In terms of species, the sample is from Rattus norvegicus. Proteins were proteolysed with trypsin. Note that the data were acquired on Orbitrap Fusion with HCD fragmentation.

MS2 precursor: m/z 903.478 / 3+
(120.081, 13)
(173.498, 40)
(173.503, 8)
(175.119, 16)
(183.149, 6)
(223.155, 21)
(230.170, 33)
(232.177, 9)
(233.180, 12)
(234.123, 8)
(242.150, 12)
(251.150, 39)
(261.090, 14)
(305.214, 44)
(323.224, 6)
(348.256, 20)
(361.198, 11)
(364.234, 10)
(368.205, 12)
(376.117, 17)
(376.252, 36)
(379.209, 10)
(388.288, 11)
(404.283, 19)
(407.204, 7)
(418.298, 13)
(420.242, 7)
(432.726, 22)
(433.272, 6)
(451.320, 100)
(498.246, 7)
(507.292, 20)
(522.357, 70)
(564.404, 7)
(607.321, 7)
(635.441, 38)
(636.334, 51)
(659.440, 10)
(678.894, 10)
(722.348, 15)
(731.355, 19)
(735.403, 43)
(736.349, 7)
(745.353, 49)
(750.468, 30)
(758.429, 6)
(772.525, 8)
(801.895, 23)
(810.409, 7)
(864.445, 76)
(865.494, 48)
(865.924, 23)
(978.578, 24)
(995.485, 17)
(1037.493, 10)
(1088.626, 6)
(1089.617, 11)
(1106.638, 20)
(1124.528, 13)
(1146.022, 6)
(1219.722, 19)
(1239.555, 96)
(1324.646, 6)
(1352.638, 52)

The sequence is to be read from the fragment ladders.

A neutral mass of 2707.412 Da follows from the precursor at m/z 903.478 with charge 3+.

y ions, from the C-terminus, starting at water plus a proton (19.018):
y1 451.320: +432.302 = K(+304.21)
y2 522.357: +71.037 = A
y3 635.441: +113.084 = L/I
y4 750.468: +115.027 = D
y5 865.494: +115.026 = D
y6 978.578: +113.084 = L/I
y7 1106.638: +128.060 = Q
y8 1219.722: +113.084 = L/I
Going from the last y ion to the whole peptide (MH+): 1488.70 = a gap, not read here

b ladder from the N-terminus, baseline proton = 1.007:
b1 376.252: +375.245 = A with the terminal +304.21
b2 507.292: +131.040 = M
b3 636.334: +129.042 = E
b4 735.403: +99.069 = V
b5 864.445: +129.042 = E
b6 995.485: +131.040 = M
b7 1124.528: +129.043 = E
b8 1239.555: +115.027 = D
b9 1352.638: +113.083 = L/I

From b 1352.638, y 1219.722 and the neutral mass: 137.07 = H

The match is the peptide [+304.2071]-AMEVEMEDLHLQIDDIAK[+304.2071]. Its calculated mass is 2707.406 Da. Telling L from I takes more than these masses.

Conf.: 99%
Fragment ions:
int LH-CO: 223.155
int LQ: 242.150
int LH: 251.150
int ME: 261.090
intact tag: 305.214
a1: 348.256
int LHL: 364.234
int MED: 376.117
b1: 376.252
int HLQ: 379.209
y1: 451.320
b2: 507.292
y2: 522.357
y3: 635.441
b3: 636.334
y9++: 678.894
b4: 735.403
b10-H2O++: 736.349
b10++: 745.353
y4: 750.468
b11++: 801.895
b5: 864.445
y5: 865.494
b12++: 865.924
y6: 978.578
b6: 995.485
b15++: 1037.493
y7-H2O: 1088.626
y7-NH3: 1089.617
y7: 1106.638
b7: 1124.528
y8: 1219.722
b8: 1239.555
a9: 1324.646
b9: 1352.638